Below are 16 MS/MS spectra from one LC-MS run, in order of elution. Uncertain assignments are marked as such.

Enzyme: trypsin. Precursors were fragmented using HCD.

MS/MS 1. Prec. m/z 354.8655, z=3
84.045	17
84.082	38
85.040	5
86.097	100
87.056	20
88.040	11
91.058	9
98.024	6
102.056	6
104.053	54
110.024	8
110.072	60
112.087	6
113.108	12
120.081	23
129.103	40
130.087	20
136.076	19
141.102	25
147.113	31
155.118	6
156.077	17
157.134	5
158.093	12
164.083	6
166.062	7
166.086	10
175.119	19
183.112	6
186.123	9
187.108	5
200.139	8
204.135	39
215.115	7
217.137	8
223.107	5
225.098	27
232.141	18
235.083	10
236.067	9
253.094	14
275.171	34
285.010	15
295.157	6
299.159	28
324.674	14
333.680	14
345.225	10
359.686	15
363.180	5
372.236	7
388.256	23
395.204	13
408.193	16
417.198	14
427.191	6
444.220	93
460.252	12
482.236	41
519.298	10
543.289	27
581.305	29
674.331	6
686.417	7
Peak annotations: 147.113: y1 +K, 204.135: y2 +G, 275.171: y3 +A, 388.256: y4 +L, 519.298: y5 +M, 444.220: b4, 543.289: b5 +V, 674.331: b6 +M, 129.103: y1-H2O, 130.087: y1-NH3, 186.123: y2-H2O, 187.108: y2-NH3, 427.191: b4-NH3, 84.082: imm(K-NH3), 86.097: imm(L/I), 88.040: imm(D), 104.053: imm(M), 112.087: imm(R-NH3)
Proposed peptide: RATDVMLAGK via the M+1 peak
Probability correct: 99%
Also possible: -

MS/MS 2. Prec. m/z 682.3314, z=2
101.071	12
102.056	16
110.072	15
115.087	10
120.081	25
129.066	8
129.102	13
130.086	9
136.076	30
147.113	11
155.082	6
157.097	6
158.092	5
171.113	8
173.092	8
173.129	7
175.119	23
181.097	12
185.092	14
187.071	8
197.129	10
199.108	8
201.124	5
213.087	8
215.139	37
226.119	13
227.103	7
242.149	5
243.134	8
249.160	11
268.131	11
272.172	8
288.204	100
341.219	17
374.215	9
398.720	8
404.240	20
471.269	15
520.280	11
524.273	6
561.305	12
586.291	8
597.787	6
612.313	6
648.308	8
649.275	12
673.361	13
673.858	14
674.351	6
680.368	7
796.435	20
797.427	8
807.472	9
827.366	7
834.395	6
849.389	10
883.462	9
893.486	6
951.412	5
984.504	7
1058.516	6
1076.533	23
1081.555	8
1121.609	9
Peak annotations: 147.113: y1 +K, 341.219: y3 +PP, 893.486: y9, 213.087: b2 +DP, 129.102: y1-H2O, 130.086: y1-NH3, 185.092: a2, 102.056: imm(E), 110.072: imm(H)
Proposed peptide: DPEEAASSVHPPK
Probability correct: 55%
Also possible: -

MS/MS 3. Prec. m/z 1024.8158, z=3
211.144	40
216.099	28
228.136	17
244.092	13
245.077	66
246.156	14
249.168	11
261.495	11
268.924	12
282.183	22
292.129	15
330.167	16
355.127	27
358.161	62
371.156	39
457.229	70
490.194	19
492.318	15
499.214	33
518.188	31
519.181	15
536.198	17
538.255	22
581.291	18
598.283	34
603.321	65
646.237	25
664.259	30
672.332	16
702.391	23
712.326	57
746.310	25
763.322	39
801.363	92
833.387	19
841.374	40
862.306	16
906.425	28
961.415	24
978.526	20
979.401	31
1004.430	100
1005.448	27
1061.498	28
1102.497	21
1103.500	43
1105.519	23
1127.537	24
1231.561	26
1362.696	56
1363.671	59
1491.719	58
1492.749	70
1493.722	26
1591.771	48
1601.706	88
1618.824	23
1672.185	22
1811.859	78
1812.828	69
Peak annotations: 538.255: y4, 712.326: y6 +SS, 841.374: y7 +E, 1004.430: y8 +Y, 1103.500: y9 +V, 1231.561: y10 +Q, 1601.706: y14, 801.363: y14++, 1811.859: y16 +PL, 906.425: y16++, 536.198: b4, 664.259: b5 +Q, 763.322: b6 +V, 979.401: b8 +SQ[Deamidated], 355.127: b3-H2O, 518.188: b4-H2O, 282.183: int. PAI, 371.156: int. PSAD, 492.318: int. PAIPL, 499.214: int. PSADQ, 581.291: int. PLPSAD, 598.283: int. PSADQV
Proposed peptide: EENYQVSQ[Deamidated]PAIPLPSADQVYESSNYNK via the M+1 peak
Probability correct: 50%
Also possible: EENYQVSQPAIPLPSADQVYESSNYNK via the M+2 peak, 40%

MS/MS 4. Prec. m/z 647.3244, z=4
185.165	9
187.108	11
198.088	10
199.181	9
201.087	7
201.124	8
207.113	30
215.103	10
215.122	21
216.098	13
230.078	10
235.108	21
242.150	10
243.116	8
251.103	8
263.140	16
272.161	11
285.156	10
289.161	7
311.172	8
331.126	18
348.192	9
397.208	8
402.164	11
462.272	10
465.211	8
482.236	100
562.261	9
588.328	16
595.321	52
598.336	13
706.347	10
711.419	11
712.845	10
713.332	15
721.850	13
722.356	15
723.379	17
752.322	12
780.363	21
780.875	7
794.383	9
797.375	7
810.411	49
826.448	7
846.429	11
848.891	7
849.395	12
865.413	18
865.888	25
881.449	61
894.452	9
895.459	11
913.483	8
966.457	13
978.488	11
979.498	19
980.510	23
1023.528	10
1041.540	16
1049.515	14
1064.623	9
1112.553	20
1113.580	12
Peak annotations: 482.236: y4, 595.321: y5 +I, 723.379: y6 +Q, 810.411: y7 +S, 881.449: y8 +A, 980.510: y9 +V, 235.108: b2 +AY, 348.192: b3 +L, 598.336: b5 +LH, 711.419: b6 +I, 826.448: b7 +D, 913.483: b8 +S, 1041.540: b9 +Q, 721.850: b13++, 465.211: y4-NH3, 289.161: y5-H2O++, 706.347: y6-NH3, 1023.528: b9-H2O, 712.845: b13-H2O++, 713.332: b13-NH3++, 794.383: b14-H2O++, 207.113: a2, 198.088: int. SQ-H2O, 216.098: int. SQ, 230.078: int. ND, 242.150: int. QI, 251.103: int. SY, 263.140: int. YV, 331.126: int. DSQ, 402.164: int. DSQA, 722.356: b13++ M+1
Proposed peptide: AYLLHIDSQATNDYVASQIGSYR via the M+1 peak
Probability correct: 99%
Also possible: -

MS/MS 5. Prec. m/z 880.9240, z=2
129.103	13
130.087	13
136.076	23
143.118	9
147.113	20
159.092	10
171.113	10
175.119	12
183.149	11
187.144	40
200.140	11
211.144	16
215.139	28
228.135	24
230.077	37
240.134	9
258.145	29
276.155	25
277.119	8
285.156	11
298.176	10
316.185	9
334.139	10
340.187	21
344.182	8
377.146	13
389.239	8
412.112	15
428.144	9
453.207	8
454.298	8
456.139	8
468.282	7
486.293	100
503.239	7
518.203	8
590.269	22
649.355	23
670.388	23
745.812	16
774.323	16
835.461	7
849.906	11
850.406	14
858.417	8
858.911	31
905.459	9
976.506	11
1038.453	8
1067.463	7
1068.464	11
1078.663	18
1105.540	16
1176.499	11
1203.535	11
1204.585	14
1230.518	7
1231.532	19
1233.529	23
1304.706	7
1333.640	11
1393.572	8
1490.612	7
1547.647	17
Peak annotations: 147.113: y1 +K, 276.155: y2 +E, 1105.540: y9, 1333.640: y11 +DI, 298.176: b3 +LSP, 129.103: y1-H2O, 130.087: y1-NH3, 258.145: y2-H2O
Proposed peptide: LSPEDIERMINDAEK via the M+1 peak
Probability correct: 70%
Also possible: LSPEDIERMIN[Deamidated]DAEK, 5%

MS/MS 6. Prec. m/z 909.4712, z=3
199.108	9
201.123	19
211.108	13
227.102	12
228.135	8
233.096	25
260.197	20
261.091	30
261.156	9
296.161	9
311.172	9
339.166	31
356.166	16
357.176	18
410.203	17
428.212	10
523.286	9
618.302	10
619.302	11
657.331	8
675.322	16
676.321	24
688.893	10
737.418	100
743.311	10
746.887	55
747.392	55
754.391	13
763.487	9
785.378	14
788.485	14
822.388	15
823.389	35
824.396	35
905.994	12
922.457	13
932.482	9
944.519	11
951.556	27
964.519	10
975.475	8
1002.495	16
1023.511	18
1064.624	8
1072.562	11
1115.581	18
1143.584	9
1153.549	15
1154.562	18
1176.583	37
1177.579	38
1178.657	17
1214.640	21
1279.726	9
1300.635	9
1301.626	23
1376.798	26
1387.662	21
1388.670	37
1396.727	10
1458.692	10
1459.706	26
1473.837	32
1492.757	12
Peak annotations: 260.197: y2 +LK, 788.485: y7, 951.556: y8 +Y, 1064.624: y9 +I, 1178.657: y11 +GG, 1279.726: y12 +T, 1376.798: y13 +P, 688.893: y13++, 1473.837: y14 +P, 737.418: y14++, 261.091: b2 +EM, 356.166: b3-H2O, 743.311: b7-NH3, 233.096: a2, 228.135: int. GGI, 296.161: int. TPP, 410.203: int. NTPP, 523.286: int. PPTGGI
Proposed peptide: EMIANNSLYNTPPTGGIYTTNLVLK via the M+2 peak
Probability correct: 60%
Also possible: EMIANN[Deamidated]SLYNTPPTGGIYTTNLVLK via the M+1 peak, 10%; EMIAN[Deamidated]NSLYNTPPTGGIYTTNLVLK via the M+1 peak, 10%; EMIANNSLYN[Deamidated]TPPTGGIYTTNLVLK via the M+1 peak, 5%

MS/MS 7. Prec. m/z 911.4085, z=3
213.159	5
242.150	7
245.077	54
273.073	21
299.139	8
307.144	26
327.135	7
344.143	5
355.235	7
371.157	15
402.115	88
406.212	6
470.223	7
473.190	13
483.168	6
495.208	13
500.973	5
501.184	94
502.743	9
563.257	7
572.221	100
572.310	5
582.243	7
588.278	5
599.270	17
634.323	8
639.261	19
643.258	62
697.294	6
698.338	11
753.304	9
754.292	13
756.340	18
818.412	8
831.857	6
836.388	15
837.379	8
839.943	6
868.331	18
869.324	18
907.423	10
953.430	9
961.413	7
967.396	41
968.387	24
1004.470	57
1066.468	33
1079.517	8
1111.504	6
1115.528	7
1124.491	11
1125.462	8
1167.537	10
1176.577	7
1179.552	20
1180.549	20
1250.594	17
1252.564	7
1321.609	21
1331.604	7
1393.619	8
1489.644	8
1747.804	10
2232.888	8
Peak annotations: 307.144: y2 +C[Carbamidomethyl]K, 406.212: y3 +V, 634.323: y5 +VE, 836.388: y7 +SD, 907.423: y8 +A, 1004.470: y9 +P, 502.743: y9++, 1167.537: y10 +Y, 213.159: b2 +IV, 588.278: b5 +DEM, 1125.462: b9
Proposed peptide: IVDEMC[Carbamidomethyl]VN[Deamidated]YIYYYPASDVEVC[Carbamidomethyl]K via the M+1 peak
Probability correct: 55%
Also possible: IVDEMC[Carbamidomethyl]VNYIYYYPASDVEVC[Carbamidomethyl]K via the M+2 peak, 30%

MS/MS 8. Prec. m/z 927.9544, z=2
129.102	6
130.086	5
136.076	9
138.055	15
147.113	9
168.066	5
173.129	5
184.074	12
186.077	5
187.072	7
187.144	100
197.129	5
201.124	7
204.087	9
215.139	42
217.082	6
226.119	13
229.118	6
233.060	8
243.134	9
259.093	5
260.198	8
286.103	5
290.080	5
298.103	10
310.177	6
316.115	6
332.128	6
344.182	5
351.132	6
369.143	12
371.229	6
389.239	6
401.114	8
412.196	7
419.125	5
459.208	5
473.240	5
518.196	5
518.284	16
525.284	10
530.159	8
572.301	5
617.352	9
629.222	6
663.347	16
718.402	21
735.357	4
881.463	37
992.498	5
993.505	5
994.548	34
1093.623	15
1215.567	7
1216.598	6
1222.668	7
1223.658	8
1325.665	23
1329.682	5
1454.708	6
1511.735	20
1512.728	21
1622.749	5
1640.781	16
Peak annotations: 147.113: y1 +K, 260.198: y2 +I, 389.239: y3 +E, 518.284: y4 +E, 617.352: y5 +V, 718.402: y6 +T, 881.463: y7 +Y, 994.548: y8 +L, 1093.623: y9 +V, 1222.668: y10 +E, 1325.665: y11 +C, 663.347: y11++, 1454.708: y12 +E, 1511.735: y13 +G, 1640.781: y14 +E, 215.139: b2 +TL, 344.182: b3 +E, 129.102: y1-H2O, 130.086: y1-NH3, 371.229: y3-H2O, 1622.749: y14-H2O, 197.129: b2-H2O, 187.144: a2, 173.129: int. TV-CO, 187.072: int. EG, 201.124: int. TV, 229.118: int. EV, 233.060: int. EC, 243.134: int. LE, 259.093: int. EE, 290.080: int. GEC, 298.103: int. EGE-H2O, 316.115: int. EGE, 332.128: int. CEV, 419.125: int. EGEC, 459.208: int. TVEE, 136.076: imm(Y), 1512.728: y13 M+1
Proposed peptide: TLEGECEVLYTVEEIK
Probability correct: 99%
Also possible: -

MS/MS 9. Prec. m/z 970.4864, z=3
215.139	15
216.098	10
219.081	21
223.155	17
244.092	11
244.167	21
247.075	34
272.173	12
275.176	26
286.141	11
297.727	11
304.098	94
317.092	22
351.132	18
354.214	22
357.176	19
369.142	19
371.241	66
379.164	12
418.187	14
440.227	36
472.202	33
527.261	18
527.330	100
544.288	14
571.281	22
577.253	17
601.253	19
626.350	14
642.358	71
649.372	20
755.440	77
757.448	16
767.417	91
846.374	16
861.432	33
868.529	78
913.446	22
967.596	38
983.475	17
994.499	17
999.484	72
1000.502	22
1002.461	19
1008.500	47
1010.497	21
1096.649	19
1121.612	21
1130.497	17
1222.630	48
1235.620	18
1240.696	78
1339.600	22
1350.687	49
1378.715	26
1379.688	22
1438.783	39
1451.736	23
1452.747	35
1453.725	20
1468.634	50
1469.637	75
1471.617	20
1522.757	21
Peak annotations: 371.241: y3 +PVR, 527.330: y5 +GV, 642.358: y6 +D, 755.440: y7 +I, 868.529: y8 +L, 967.596: y9 +V, 1096.649: y10 +E, 1240.696: y12 +SG, 1438.783: y14 +PT, 1339.600: b11, 1468.634: b12 +E, 354.214: y3-NH3, 317.092: b3-H2O, 286.141: int. PTS, 472.202: int. PTSGE, 527.261: int. LEHF, 1469.637: b12 M+1
Proposed peptide: SSC[Carbamidomethyl]IAMLEHFYEPTSGEVLIDGVPVR via the M+3 peak
Probability correct: 90%
Also possible: -

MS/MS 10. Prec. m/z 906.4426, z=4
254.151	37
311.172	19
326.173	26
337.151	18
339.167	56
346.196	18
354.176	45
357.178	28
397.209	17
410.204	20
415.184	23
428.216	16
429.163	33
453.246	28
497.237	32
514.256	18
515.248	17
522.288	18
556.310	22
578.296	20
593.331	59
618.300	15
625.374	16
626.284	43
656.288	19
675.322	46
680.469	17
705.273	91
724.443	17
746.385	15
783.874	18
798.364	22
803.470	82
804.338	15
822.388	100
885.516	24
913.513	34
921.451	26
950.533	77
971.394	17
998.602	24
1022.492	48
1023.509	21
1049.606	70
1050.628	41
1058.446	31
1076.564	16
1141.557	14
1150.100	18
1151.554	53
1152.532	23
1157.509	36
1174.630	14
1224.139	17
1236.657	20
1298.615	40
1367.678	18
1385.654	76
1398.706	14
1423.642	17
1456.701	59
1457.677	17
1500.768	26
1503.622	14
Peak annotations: 346.196: y3 +VVE, 397.209: b4, 593.331: b6 +PV, 803.470: b8 +PL, 950.533: b9 +F, 1049.606: b10 +V
Proposed peptide: APVEPVPLFVPTDDFEPQQVTEDPN[Deamidated]VGEEVVVE via the M+1 peak
Probability correct: 35%
Also possible: APVEPVPLFVPTDDFEPQQ[Deamidated]VTEDPNVGEEVVVE via the M+1 peak, 10%; APVEPVPLFVPTDDFEPQ[Deamidated]QVTEDPNVGEEVVVE via the M+1 peak, 10%; APVEPVPLFVPTDDFEPQQVTEDPNVGEEVVVE via the M+2 peak, 5%

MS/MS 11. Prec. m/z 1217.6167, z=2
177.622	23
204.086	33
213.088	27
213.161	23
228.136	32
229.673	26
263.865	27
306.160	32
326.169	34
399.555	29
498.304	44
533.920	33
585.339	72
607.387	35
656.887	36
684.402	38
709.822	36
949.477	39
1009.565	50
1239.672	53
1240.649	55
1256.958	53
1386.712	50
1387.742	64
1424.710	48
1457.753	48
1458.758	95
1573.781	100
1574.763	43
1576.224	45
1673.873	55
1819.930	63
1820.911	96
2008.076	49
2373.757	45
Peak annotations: 498.304: y4, 585.339: y5 +S, 684.402: y6 +V, 1009.565: y9 +PDI, 1239.672: y11 +ET, 1386.712: y12 +F, 1457.753: y13 +A, 228.136: b3 +GLG, 326.169: int. PDI, 1458.758: y13 M+1
Proposed peptide: GLGAEWFVDAFETPDIVSHITK via the M+2 peak
Probability correct: 90%
Also possible: -

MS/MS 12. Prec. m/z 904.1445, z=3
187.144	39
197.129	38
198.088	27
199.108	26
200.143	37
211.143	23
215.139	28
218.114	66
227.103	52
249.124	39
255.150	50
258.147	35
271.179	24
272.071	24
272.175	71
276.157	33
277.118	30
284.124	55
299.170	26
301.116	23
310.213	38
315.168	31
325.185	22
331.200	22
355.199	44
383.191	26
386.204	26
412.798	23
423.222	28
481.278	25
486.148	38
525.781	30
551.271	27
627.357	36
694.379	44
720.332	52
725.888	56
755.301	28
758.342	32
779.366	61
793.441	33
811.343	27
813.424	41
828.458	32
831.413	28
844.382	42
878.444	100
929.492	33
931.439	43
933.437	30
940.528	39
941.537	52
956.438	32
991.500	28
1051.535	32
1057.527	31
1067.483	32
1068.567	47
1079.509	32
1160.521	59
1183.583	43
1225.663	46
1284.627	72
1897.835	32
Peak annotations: 276.157: y2 +EK, 423.222: y3 +F, 694.379: y6 +SAL, 793.441: y7 +V, 940.528: y8 +F, 1068.567: y9 +Q, 725.888: y13++, 215.139: b2 +IT, 929.492: b9, 258.147: y2-H2O, 1051.535: y9-NH3, 525.781: y9-H2O++, 197.129: b2-H2O, 310.213: b3-H2O, 187.144: a2, 284.124: int. PEG, 383.191: int. PEGV, 941.537: y8 M+1
Proposed peptide: ITIPVGC[Carbamidomethyl]STELSPEGVQFVSALFEK via the M+2 peak
Probability correct: 90%
Also possible: -

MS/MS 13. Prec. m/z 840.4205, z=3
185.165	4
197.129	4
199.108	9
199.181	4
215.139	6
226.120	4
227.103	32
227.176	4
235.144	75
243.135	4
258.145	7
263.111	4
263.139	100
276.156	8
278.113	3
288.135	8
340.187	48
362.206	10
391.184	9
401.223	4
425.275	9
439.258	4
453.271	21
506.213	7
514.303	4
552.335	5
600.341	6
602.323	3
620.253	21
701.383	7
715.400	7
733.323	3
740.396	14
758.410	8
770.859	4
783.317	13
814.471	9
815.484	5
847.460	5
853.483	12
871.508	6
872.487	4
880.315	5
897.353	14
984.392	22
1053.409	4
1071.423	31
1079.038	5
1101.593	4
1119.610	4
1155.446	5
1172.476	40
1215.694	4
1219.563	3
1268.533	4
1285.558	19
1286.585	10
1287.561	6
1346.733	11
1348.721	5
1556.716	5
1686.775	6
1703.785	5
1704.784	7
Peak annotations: 276.156: y2 +EK, 391.184: y3 +D, 506.213: y4 +D, 620.253: y5 +N, 783.317: y6 +Y, 897.353: y7 +N, 984.392: y8 +S, 1071.423: y9 +S, 1172.476: y10 +T, 1285.558: y11 +L, 1556.716: y14 +GTL, 1703.785: y15 +F, 263.139: b2 +VY, 362.206: b3 +V, 701.383: b6 +PEL, 814.471: b7 +I, 1119.610: b10 +FGT, 258.145: y2-H2O, 1053.409: y9-H2O, 1155.446: y10-NH3, 1268.533: y11-NH3, 1101.593: b10-H2O, 235.144: a2, 197.129: int. VP, 199.108: int. PE-CO, 199.181: int. LI-CO, 215.139: int. TL, 227.103: int. PE, 227.176: int. LI, 243.135: int. EL, 278.113: int. NY, 340.187: int. PEL, 439.258: int. VPEL, 453.271: int. PELI, 600.341: int. PELIF, 1704.784: y15 M+1
Proposed peptide: VYVPELIFGTLLTSSNYNDDEK via the M+2 peak
Probability correct: 99%
Also possible: -

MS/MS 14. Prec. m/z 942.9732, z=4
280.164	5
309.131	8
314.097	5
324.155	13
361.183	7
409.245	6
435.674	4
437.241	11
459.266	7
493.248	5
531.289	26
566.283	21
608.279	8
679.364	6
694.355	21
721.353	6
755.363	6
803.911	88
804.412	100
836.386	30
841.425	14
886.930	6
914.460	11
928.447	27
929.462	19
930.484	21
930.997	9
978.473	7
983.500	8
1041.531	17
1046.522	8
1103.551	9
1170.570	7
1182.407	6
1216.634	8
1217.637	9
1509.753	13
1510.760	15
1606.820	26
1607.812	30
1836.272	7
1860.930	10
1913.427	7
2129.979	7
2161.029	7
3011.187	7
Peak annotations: 361.183: y3 +GER, 531.289: y5 +GL, 694.355: y6 +Y, 841.425: y7 +F, 928.447: y8 +S, 1041.531: y9 +L, 1170.570: y10 +E, 1509.753: y13 +PEL, 1606.820: y14 +P, 803.911: y14++, 309.131: b3 +GHN, 493.248: b5 +IA, 608.279: b6 +D, 721.353: b7 +L, 836.386: b8 +D, 1046.522: b10 +PL, 1103.551: b11 +G, 1216.634: b12 +I, 2161.029: b21, 324.155: int. PPE, 409.245: int. TIPP, 437.241: int. IPPE, 566.283: int. PPELE, 679.364: int. PPELEL, 804.412: y14++ M+1, 1217.637: b12 M+1, 1510.760: y13 M+1, 1607.812: y14 M+1
Proposed peptide: GHNIADLDPLGINSADLDDTIPPELELSFYGLGER via the M+2 peak
Probability correct: 98%
Also possible: -

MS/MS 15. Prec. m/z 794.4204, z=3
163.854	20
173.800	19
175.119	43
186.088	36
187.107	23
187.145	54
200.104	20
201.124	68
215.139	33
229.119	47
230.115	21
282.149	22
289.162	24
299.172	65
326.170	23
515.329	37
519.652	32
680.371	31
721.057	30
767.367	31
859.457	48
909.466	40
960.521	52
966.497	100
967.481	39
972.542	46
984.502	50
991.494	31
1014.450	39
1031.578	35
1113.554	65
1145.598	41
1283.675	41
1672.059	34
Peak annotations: 680.371: y6, 909.466: y9 +AAS, 966.497: y10 +G, 1113.554: y11 +F, 1283.675: y13 +AV, 186.088: b2 +NA, 299.172: b3 +L, 984.502: b10, 282.149: b3-NH3, 967.481: b10-NH3, 200.104: int. GAA, 230.115: int. ATG
Proposed peptide: NALATGVVEEIAVFGAASDAFSLK via the M+1 peak
Probability correct: 90%
Also possible: -

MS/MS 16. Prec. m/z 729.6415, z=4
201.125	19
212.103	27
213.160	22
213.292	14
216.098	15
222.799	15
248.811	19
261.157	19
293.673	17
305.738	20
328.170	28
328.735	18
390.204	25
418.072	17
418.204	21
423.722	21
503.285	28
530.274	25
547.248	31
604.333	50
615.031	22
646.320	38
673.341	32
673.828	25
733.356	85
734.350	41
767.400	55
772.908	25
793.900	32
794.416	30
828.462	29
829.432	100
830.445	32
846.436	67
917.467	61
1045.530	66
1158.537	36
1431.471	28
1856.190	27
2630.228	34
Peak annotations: 418.204: y3 +NER, 547.248: y4 +E, 646.320: y5 +V, 733.356: y6 +S, 846.436: y7 +L, 423.722: y7++, 917.467: y8 +A, 1045.530: y9 +Q, 212.103: b2 +NP, 673.341: b12++, 793.900: b14++ +LQ, 829.432: b15++ +A, 1158.537: b10-NH3, 201.125: int. LS, 213.160: int. VI
Proposed peptide: NPPIDEVIHC[Carbamidomethyl]GLLQALVQALSVENER via the M+1 peak
Probability correct: 90%
Also possible: -